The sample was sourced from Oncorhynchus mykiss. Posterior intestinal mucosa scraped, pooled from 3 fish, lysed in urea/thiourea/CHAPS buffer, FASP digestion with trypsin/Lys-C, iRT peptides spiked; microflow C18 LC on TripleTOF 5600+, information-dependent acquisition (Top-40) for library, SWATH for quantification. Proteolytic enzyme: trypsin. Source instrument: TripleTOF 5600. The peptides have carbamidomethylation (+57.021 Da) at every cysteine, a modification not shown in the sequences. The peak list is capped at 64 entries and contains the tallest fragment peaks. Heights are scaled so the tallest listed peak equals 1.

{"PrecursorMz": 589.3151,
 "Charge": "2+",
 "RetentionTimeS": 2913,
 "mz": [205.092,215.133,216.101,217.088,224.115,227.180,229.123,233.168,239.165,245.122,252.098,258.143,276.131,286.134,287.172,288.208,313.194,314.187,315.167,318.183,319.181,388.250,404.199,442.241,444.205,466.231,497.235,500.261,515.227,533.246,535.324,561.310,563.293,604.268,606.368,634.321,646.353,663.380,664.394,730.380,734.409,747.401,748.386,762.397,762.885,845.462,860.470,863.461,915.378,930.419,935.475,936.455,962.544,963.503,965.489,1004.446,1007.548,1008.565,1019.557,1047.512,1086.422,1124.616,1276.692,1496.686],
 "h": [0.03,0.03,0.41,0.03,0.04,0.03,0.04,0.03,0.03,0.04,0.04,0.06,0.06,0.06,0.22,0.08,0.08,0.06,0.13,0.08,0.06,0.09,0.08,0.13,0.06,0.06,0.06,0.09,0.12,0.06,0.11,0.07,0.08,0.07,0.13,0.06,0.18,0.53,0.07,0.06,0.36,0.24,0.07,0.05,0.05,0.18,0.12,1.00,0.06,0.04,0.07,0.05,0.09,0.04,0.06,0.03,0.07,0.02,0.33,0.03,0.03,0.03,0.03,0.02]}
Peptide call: SAGVEAGAFGALK 0.99
Molecular formula: C52H84N14O17 | Monoisotopic mass: 1176.6139 Da | Precursor mass error: +1.5 ppm | Explained intensity: 57% | Bonds covered: 8 of 12 | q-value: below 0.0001 | Order not fixed by the main ion series: S1-A2, G10-K13
Annotated peaks:
y4	388.250
y5	535.324
y6	606.368
y7	663.380
y8	734.409
y9	863.461
y10	962.544
y11	1019.557
b3	216.101
b4	315.167
b5	444.205
y7-NH3	646.353
y9-H2O	845.462
b6-H2O	497.235
a4	287.172